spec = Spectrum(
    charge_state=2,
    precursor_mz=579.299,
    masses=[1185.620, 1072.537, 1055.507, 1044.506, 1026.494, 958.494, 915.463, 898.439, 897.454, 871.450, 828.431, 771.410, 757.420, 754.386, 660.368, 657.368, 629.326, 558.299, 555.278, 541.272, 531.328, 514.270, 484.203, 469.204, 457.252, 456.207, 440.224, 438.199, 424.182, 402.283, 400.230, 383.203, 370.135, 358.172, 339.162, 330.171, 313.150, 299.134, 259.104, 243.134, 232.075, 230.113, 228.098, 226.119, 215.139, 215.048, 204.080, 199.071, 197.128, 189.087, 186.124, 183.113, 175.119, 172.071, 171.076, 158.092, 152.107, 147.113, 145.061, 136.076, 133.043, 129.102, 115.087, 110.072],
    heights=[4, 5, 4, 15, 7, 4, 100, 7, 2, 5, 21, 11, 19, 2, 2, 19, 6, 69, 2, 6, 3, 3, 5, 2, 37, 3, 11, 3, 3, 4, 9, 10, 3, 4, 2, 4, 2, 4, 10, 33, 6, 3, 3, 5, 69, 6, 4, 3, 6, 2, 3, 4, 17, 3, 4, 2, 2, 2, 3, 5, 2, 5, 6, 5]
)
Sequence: LESGNVTGPQR [99%]
PTMs: none; Elemental formula: C47H80N16O18; Calculated monoisotopic mass: 1156.5836 Da; Explained intensity: 75%; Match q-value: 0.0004
Fragment assignments: 175.119 y1; 400.230 y3; 457.252 y4; 558.299 y5; 657.368 y6; 771.410 y7; 828.431 y8; 915.463 y9; 1044.506 y10; 243.134 b2; 158.092 y1-17; 383.203 y3-17; 440.224 y4-17; 541.272 y5-17; 754.386 y7-17; 897.454 y9-18; 898.439 y9-17; 1026.494 y10-18; 484.203 b5-17; 215.139 a2; 145.061 internal-SG; 172.071 internal-GN; 226.119 internal-PQ; 259.104 internal-SGN; 358.172 internal-SGNV

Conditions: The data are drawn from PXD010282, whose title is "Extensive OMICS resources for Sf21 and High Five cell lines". Organisms in this study: Spodoptera frugiperda and Trichoplusia ni. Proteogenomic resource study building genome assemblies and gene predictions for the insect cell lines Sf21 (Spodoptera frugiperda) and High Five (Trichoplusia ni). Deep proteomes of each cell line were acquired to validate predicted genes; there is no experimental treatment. Sample details: strain: Sf21; material: cells; extract: tryptic peptides, high pH reversed-phase prefractionated; method: MaxQuant Andromeda peak list, HCD FTMS. The digestion used trypsin. Charge deconvolution was applied to those fragments whose charge was readable.